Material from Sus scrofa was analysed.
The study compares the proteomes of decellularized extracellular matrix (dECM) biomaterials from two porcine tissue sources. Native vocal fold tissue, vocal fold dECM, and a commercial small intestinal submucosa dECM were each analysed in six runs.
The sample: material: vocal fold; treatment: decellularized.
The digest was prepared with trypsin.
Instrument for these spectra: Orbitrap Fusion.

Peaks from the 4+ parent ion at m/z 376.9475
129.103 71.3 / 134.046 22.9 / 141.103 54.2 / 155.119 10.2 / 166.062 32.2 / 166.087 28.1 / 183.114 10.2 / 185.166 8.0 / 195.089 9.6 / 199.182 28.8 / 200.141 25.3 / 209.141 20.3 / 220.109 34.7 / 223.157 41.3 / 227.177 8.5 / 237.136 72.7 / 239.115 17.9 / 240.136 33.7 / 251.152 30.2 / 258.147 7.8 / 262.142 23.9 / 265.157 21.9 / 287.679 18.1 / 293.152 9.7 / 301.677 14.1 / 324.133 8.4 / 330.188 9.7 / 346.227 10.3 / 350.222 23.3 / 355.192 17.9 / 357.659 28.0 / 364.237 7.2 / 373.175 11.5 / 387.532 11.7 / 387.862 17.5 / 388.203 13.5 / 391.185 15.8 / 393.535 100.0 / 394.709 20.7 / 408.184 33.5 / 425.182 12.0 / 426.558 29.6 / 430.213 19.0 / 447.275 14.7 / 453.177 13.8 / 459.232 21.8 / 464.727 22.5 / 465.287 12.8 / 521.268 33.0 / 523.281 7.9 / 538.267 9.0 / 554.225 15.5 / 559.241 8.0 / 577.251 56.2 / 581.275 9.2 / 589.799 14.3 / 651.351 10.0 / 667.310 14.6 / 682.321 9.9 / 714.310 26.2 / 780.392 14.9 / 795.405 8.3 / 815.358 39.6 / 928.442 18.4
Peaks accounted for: y1 134.046 | y2 262.142 | y3 391.185 | y5 577.251 | y6 714.310 | y6 2+ 357.659 | y7 815.358 | y7 2+ 408.184 | y8 928.442 | y8 2+ 464.727 | y9 2+ 521.268 | y10 2+ 589.799 | y10 3+ 393.535 | y11 3+ 426.558 | y3-H2O 373.175 | y5-H2O 559.241 | a2 200.141 | int HGE 324.133 | int LVH 350.222 | int HII 364.237 | int THGE 425.182 | int HGEE 453.177 | int HIIT 465.287
Peptide call: NLVHIITHGEEKD (0.99)
Modified residues: none
Chemical formula: C65H105N19O22
Error: -4.8 ppm